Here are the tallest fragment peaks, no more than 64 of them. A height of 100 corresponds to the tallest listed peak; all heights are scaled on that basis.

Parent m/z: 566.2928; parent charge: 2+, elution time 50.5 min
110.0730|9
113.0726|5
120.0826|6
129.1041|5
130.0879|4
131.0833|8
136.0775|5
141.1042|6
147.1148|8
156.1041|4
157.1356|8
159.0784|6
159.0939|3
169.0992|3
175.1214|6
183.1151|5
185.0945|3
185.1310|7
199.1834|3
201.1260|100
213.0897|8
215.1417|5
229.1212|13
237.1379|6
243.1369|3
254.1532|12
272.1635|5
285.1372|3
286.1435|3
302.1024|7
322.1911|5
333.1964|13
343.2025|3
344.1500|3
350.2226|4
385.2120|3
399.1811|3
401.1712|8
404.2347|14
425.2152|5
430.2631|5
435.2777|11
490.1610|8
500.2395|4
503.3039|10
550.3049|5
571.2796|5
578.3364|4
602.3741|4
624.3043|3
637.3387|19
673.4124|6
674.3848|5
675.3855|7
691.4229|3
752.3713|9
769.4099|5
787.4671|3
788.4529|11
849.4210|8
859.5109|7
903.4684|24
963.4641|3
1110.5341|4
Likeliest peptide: DIDDAVVAWK (prob. 0.99)
PTMs: none
Theoretical neutral mass: 1130.5608 Da
Precursor mass error: +9.1 ppm
Precursor neutral mass: 1130.571 Da
Order not fixed by the main ion series: D1-I2
Peak annotations:
- 147.1148: y1
- 333.1964: y2
- 404.2347: y3
- 503.3039: y4
- 602.3741: y5
- 673.4124: y6
- 903.4684: y8
- 229.1212: b2
- 344.1500: b3
- 129.1041: y1-H2O
- 130.0879: y1-NH3
- 201.1260: a2
- 286.1435: internal DAV
- 302.1024: internal DDA
- 385.2120: internal DAVV
- 401.1712: internal DDAV
- 159.0939: imm. W
Looks chimeric with: GTLAIGEELVK [z=2] - b2 159.0784, b3 272.1635, b4 343.2025, y6 674.3848, y7 787.4671

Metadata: Recorded for this sample: material: bacterial cells; medium: meat simulation medium; time: exponential growth phase. Digested with trypsin. Instrument: Q Exactive HF-X; fragmentation: HCD.